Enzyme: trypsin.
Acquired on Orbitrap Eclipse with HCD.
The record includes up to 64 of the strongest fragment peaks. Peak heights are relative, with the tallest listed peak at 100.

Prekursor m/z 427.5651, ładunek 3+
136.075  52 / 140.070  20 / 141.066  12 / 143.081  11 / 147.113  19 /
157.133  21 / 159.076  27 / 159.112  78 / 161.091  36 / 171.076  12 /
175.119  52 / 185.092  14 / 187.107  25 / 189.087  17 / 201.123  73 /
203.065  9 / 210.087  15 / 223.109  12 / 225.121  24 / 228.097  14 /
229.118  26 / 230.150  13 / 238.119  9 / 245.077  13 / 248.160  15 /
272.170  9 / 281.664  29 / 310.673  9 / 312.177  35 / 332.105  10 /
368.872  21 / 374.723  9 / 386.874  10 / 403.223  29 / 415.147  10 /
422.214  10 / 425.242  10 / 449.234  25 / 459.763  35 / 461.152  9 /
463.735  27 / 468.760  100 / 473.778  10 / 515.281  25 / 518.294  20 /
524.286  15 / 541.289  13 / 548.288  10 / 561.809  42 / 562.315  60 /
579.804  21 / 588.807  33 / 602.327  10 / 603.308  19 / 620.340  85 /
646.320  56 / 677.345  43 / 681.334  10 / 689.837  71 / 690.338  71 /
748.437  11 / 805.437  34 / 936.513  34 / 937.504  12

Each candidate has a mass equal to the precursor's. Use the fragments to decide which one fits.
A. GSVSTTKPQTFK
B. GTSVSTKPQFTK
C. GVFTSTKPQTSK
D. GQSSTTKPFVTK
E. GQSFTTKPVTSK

GTSVSTKPQFTK, choice B.

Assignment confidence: high, 99%
Assignments:
468.760  y8++
620.340  y5+
561.809  y10++
936.513  y8+
159.076  b2+
518.294  y9++
147.113  y1+
603.308  y5-NH3+
248.160  y2+
228.097  b3-H2O+
230.150  y2-H2O+
141.066  b2-H2O+
748.437  y6+
425.242  y7++
602.327  y5-H2O+
374.723  y6++
310.673  y5++
Likely also present: VETSDEEIKDLHHR/4 at m/z 427.71, with y1+ 175.119, b2+ 229.118, y2+ 312.177, y3+ 449.234, y4+ 562.315, y5+ 677.345, y6+ 805.437